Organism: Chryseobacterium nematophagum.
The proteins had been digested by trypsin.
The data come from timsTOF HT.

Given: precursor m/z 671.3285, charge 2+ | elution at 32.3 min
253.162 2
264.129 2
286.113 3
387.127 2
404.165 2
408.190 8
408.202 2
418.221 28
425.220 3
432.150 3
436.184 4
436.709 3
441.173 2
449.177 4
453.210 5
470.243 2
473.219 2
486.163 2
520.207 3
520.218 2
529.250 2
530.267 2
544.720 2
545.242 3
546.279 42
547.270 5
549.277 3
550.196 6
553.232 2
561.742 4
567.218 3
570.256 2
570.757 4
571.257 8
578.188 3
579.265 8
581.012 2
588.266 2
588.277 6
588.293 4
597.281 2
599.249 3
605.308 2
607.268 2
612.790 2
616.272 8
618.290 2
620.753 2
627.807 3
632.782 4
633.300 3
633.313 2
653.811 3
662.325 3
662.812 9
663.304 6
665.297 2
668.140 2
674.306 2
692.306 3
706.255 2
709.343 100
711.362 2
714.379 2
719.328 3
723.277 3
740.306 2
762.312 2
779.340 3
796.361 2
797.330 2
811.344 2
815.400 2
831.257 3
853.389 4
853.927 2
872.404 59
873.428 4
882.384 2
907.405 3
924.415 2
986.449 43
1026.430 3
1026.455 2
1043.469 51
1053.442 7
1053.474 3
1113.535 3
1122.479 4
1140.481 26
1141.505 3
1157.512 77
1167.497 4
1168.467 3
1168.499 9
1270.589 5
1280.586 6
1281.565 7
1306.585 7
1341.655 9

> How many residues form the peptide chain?
Its length is 11 residues.

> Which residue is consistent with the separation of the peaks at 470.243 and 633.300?
Gap of 163.057 observed, consistent with residue mass 163.063 for tyrosine (Y).

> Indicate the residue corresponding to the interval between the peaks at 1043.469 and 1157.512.
The peaks are 114.043 apart, matching asparagine (N) with residue mass 114.043.

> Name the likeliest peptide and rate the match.
AINGNYYQWGR (99%)

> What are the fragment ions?
ion	m/z
int NGN	286.113
y3+	418.221
y6++	436.709
int NGNY	449.177
b5-NH3+	453.210
b5+	470.243
y4-NH3+	529.250
y4+	546.279
y9-NH3++	570.757
y9++	579.265
a6+	605.308
b6-NH3+	616.272
b6+	633.300
precursor-H2O++	662.325
precursor-NH3++	662.812
y5-NH3+	692.306
y5+	709.343
b7-NH3+	779.340
b7+	796.361
y6+	872.404
b8-NH3+	907.405
b8+	924.415
y7+	986.449
y8-NH3+	1026.455
y8+	1043.469
y9-NH3+	1140.481
y9+	1157.512
y10+	1270.589

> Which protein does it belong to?
Uncharacterized protein (D1632_12220, A0A3M7L6N7), residues 457 to 467 (other genes whose proteins hold it: 1).

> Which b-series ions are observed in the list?
b5, b6, b7 and b8.